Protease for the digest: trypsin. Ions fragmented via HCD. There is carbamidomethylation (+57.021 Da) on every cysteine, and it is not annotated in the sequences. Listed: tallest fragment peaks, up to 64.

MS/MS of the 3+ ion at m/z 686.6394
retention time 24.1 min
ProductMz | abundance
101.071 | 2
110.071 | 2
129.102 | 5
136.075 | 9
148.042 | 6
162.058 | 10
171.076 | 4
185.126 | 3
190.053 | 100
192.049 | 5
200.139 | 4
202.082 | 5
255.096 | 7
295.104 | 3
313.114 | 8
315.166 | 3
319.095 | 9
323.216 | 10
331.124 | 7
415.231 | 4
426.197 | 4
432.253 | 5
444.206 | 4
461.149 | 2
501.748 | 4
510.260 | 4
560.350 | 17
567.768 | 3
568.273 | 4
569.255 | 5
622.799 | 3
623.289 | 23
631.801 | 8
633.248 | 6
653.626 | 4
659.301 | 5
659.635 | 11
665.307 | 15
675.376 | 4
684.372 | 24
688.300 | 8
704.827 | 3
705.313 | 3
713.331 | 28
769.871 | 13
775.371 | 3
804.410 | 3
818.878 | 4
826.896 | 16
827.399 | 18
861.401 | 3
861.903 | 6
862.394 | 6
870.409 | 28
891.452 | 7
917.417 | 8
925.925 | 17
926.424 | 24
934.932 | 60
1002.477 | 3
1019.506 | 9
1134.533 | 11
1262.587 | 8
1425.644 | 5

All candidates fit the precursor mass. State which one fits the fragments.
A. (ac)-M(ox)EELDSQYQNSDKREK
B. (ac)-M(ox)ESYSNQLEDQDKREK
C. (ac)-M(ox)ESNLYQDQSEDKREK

Pick C, (ac)-M(ox)ESNLYQDQSEDKREK. Tally of matched b and y ions: 7 for A, 8 for B and 20 for C.

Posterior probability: 99%
Fragment assignments: b1 190.053, y15^2+ 934.932, y14^2+ 870.409, y11^2+ 713.331, y15-17^2+ 926.424, y10-17^2+ 623.289, y13^2+ M+1 827.399, y15-18^2+ 925.925, y4 560.350, y13^2+ 826.896, p-64^3+ 665.307, y12^2+ 769.871, y9 1134.533, a1 162.058, imm Y 136.075, y8 1019.506, b2 319.095, internal ESN-18 313.114, y10 1262.587, y10^2+ 631.801, b2-64 255.096, internal ESN 331.124, y7 891.452, y14-17^2+ 861.903, b5 633.248, y3 432.253, internal SN 202.082, y1-18 129.102, b5-64 569.255, y11 1425.644, y9^2+ M+1 568.273, y3-17 415.231, y8^2+ 510.260, y8-17^2+ 501.748, y5 675.376, internal ESNL 444.206, y9^2+ 567.768, y8-17 1002.477, y14-18^2+ 861.401, internal SNL 315.166, y6 804.410, y11-17^2+ 704.827, y10-18^2+ 622.799, imm Q 101.071